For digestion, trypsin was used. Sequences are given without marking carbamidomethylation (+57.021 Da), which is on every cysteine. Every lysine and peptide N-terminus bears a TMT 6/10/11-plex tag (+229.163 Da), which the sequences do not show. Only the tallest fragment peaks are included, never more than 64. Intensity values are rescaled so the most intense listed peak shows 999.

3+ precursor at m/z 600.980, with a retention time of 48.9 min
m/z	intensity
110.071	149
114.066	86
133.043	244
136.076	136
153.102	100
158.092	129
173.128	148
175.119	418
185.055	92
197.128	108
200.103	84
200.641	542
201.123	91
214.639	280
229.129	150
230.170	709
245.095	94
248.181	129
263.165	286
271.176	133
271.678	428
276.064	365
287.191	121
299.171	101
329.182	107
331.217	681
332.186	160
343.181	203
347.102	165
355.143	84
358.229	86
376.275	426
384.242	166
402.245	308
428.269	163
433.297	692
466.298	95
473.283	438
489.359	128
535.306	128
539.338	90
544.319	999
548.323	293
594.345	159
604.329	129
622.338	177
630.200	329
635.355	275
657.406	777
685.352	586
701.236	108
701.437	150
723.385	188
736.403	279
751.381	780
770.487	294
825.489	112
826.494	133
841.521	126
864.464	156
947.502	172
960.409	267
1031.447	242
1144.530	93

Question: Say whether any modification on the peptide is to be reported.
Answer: No, nothing to report.

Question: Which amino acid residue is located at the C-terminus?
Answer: Arginine, i.e. R.

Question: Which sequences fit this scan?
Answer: {"TPPCCDALIAAGVAR": 0.99}

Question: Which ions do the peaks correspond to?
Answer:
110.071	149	n/a
114.066	86	n/a
133.043	244	Imm-C(cam)
136.076	136	n/a
153.102	100	n/a
158.092	129	y1-NH3
173.128	148	n/a
175.119	418	y1
185.055	92	n/a
197.128	108	n/a
200.103	84	internal AAG
200.641	542	n/a
201.123	91	n/a
214.639	280	n/a
229.129	150	y2-NH3
230.170	709	intact tag
245.095	94	n/a
248.181	129	n/a
263.165	286	n/a
271.176	133	n/a
271.678	428	n/a
276.064	365	n/a
287.191	121	n/a
299.171	101	internal AAGV
329.182	107	n/a
331.217	681	b1
332.186	160	n/a
343.181	203	n/a
347.102	165	internal CDA
355.143	84	internal PPC
358.229	86	n/a
376.275	426	n/a
384.242	166	n/a
402.245	308	y4
428.269	163	b2
433.297	692	n/a
466.298	95	n/a
473.283	438	y5
489.359	128	n/a
535.306	128	n/a
539.338	90	n/a
544.319	999	y6
548.323	293	n/a
594.345	159	n/a
604.329	129	n/a
622.338	177	n/a
630.200	329	internal PPCCD
635.355	275	n/a
657.406	777	y7
685.352	586	b4
701.236	108	internal PPCCDA
701.437	150	n/a
723.385	188	n/a
736.403	279	n/a
751.381	780	n/a
770.487	294	y8
825.489	112	n/a
826.494	133	n/a
841.521	126	y9
864.464	156	n/a
947.502	172	n/a
960.409	267	b6
1031.447	242	b7
1144.530	93	b8

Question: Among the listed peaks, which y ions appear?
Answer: y1, y4, y5, y6, y7, y8 and y9.

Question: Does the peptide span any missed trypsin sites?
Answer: There are none.

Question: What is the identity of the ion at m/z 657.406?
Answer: The peak at m/z 657.406 is y7: the last 7 residues (IAAGVAR), charge 1+.